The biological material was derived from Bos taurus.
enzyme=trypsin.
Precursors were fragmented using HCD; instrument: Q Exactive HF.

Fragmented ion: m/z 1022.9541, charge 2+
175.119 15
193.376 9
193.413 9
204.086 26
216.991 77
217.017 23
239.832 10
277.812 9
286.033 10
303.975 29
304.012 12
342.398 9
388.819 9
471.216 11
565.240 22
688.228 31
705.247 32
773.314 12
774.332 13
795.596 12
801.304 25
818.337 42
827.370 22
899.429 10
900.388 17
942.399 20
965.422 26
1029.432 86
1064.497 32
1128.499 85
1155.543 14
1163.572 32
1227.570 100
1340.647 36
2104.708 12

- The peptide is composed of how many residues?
  It contains 17 residues.

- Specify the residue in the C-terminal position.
  R, arginine.

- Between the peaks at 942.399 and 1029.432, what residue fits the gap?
  With a residue mass of 87.032, serine (S) matches the gap of 87.033.

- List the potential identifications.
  {"TDMDNQIVVSDYVQM(+15.99)DR": "99%"}

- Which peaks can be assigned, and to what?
  175.119 y1
471.216 internal-DNQI
565.240 y4
688.228 b6-NH3
705.247 b6
801.304 b7-NH3
818.337 b7
827.370 y6
900.388 b8-NH3
942.399 y7
1029.432 y8
1064.497 y9-CH4SO
1128.499 y9
1163.572 y10-CH4SO
1227.570 y10
1340.647 y11

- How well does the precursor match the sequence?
  Taking 1022.9512 as the calculated m/z, the error equals +2.9 ppm.